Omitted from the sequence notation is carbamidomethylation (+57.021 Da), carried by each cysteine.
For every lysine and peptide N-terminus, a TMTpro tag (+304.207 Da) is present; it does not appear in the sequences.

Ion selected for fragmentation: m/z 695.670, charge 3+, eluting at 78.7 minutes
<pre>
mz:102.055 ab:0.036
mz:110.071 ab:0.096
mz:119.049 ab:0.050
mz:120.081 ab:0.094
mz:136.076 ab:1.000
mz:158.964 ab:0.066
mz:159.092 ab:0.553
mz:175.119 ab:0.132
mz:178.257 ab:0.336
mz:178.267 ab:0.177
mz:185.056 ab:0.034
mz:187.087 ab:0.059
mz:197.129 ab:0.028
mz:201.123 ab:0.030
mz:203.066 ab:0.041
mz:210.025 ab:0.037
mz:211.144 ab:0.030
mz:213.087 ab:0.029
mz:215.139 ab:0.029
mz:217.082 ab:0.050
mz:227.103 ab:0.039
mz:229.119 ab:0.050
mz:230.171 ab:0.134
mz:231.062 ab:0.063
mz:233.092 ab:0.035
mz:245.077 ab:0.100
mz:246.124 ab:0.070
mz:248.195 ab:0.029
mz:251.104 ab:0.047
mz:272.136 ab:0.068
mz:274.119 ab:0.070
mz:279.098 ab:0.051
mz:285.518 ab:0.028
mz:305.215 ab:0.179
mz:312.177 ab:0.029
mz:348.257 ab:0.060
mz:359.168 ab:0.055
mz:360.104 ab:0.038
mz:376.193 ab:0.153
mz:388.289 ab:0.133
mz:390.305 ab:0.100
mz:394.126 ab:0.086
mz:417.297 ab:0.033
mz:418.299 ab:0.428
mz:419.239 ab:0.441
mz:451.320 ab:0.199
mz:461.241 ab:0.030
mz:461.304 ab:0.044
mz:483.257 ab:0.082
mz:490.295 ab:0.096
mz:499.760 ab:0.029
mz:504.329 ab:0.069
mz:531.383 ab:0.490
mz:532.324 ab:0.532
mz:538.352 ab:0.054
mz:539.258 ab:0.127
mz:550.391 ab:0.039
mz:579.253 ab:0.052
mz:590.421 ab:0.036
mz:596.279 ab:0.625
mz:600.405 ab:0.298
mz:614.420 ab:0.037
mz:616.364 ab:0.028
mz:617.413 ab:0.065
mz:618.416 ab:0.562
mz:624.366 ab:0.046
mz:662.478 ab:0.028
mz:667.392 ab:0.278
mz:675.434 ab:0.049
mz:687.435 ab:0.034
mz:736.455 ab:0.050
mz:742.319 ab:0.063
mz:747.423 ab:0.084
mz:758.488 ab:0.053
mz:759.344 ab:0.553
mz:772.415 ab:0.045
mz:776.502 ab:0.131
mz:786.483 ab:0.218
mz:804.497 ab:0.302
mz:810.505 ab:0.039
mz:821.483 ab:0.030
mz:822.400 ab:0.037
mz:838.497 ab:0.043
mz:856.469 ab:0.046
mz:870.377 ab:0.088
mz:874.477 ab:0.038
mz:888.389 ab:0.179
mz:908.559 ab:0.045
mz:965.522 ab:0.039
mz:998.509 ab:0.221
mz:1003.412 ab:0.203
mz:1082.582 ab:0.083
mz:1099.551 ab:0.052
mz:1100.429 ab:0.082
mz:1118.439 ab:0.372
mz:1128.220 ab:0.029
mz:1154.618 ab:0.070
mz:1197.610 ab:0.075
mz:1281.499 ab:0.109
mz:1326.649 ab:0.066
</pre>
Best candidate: LISWYDN[Deamidated]EYGYSNR (prob. 0.99)
Matched intensity: 63%; Bond coverage: 12 of 13; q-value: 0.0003; Neutral mass: 2083.988 Da; Residues the ladder does not order: S12-N13
Identified fragments: E immonium = 102.055, Y immonium = 136.076, W immonium = 159.092, y1 = 175.119, int(IS) = 201.123, int(DN[Deamidated]-CO) = 203.066, int(N[Deamidated]E-CO) = 217.082, int(DN[Deamidated]) = 231.062, int(YS-H2O) = 233.092, int(N[Deamidated]E) = 245.077, int(SW-CO) = 246.124, int(YS) = 251.104, y2-NH3 = 272.136, int(SW) = 274.119, int(YD) = 279.098, tag ion = 305.215, y3-NH3 = 359.168, int(DN[Deamidated]E) = 360.104, y3 = 376.193, a1 = 390.305, int(YDN[Deamidated]) = 394.126, b1 = 418.299, b2 = 531.383, y4 = 539.258, y5-NH3 = 579.253, a3 = 590.421, y5 = 596.279, b3-H2O = 600.405, b3 = 618.416, y6-NH3 = 742.319, y6 = 759.344, a4 = 776.502, b4-H2O = 786.483, b4 = 804.497, y7-H2O = 870.377, y7 = 888.389, y8 = 1003.412, b6 = 1082.582, y9-H2O = 1100.429, y9 = 1118.439, b7 = 1197.610, y10 = 1281.499, b8 = 1326.649

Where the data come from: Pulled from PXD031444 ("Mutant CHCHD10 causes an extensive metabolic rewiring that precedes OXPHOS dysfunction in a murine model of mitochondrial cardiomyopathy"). The specimen is from Mus musculus. Experimental condition: material: heart. The proteins underwent trypsin digestion. Spectra from Orbitrap Fusion Lumos, fragmentation method HCD.